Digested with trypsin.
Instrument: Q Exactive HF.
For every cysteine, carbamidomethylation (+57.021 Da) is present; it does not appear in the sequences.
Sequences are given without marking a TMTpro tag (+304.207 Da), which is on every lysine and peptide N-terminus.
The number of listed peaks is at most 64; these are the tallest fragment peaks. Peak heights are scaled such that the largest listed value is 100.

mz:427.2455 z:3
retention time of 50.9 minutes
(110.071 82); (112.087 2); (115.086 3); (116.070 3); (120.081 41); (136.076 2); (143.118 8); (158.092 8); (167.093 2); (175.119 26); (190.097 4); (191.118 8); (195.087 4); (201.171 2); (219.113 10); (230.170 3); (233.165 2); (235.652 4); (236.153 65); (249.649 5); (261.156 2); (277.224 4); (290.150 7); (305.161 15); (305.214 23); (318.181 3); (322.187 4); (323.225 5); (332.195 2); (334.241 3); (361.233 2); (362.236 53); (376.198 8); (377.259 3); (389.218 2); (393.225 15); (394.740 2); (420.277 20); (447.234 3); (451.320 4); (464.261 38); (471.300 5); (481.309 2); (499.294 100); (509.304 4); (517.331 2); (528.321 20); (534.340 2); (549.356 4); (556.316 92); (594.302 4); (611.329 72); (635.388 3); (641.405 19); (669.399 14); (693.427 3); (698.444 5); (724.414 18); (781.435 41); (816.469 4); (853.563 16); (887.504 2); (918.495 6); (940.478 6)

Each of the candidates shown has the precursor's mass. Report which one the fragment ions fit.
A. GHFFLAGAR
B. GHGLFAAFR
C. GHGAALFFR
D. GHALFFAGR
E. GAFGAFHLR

Answer: B

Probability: 0.99
Peaks accounted for:
| m/z | ion |
|---|---|
| 110.071 | imm. H |
| 112.087 | imm. R-NH3 |
| 120.081 | imm. F |
| 158.092 | y1-NH3 |
| 167.093 | int HG-CO |
| 175.119 | y1 |
| 191.118 | int FA-CO |
| 195.087 | int HG |
| 219.113 | int FA |
| 290.150 | int FAA |
| 305.161 | y2-NH3 |
| 305.214 | whole tag |
| 318.181 | int GLF |
| 322.187 | y2 |
| 332.195 | int LFA |
| 334.241 | a1 |
| 362.236 | b1 |
| 376.198 | y3-NH3 |
| 389.218 | int GLFA |
| 393.225 | y3 |
| 447.234 | y4-NH3 |
| 464.261 | y4 |
| 471.300 | a2 |
| 499.294 | b2 |
| 528.321 | a3 |
| 556.316 | b3 |
| 594.302 | y5-NH3 |
| 611.329 | y5 |
| 641.405 | a4 |
| 669.399 | b4 |
| 724.414 | y6 |
| 781.435 | y7 |
| 816.469 | b5 |
| 887.504 | b6 |
| 918.495 | y8 |